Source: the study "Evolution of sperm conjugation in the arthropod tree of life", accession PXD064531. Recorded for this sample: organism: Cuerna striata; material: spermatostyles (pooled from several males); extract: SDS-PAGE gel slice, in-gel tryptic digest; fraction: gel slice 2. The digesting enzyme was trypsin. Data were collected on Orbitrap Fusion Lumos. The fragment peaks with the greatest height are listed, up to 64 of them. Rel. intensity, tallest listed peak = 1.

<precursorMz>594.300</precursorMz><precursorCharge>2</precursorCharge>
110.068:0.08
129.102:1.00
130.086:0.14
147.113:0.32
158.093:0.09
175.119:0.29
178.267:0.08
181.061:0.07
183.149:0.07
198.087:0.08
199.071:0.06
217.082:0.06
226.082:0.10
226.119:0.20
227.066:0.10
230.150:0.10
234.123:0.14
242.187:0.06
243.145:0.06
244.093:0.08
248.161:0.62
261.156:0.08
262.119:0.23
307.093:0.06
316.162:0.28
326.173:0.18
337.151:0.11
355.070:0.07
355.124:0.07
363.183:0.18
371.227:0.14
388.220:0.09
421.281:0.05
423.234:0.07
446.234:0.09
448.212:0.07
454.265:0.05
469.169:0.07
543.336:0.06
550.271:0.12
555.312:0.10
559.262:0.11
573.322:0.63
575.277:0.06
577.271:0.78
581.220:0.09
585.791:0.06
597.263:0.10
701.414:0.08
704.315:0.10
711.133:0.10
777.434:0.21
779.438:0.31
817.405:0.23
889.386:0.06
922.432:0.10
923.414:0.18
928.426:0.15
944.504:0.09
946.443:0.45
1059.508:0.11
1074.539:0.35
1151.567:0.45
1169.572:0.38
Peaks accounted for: 147.113 is y1 +K, 248.161 is y2 +T, 363.183 is y3 +D, 573.322 is y5 +PI, 701.414 is y6 +K, 944.504 is y8 +EN, 244.093 is b2 +QD, 129.102 is y1-H2O, 130.086 is y1-NH3, 230.150 is y2-H2O, 555.312 is y5-H2O, 226.082 is b2-H2O, 227.066 is b2-NH3, 355.124 is b3-H2O, 469.169 is b4-H2O, 597.263 is b5-H2O, 922.432 is b8-H2O, 923.414 is b8-NH3, 585.791 is p-NH3^2+, 326.173 is internal PID, 454.265 is internal KPID
Peptide call: QDENKPIDTK (0.99)
Modified residues: none | Calculated monoisotopic mass: 1186.5830 Da | Intensity explained: 39% | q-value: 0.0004 | Protein match: Radial spoke head protein 9 homolog (g.28612, A0A1B6FI50) | Specificity: one end was not made by the enzyme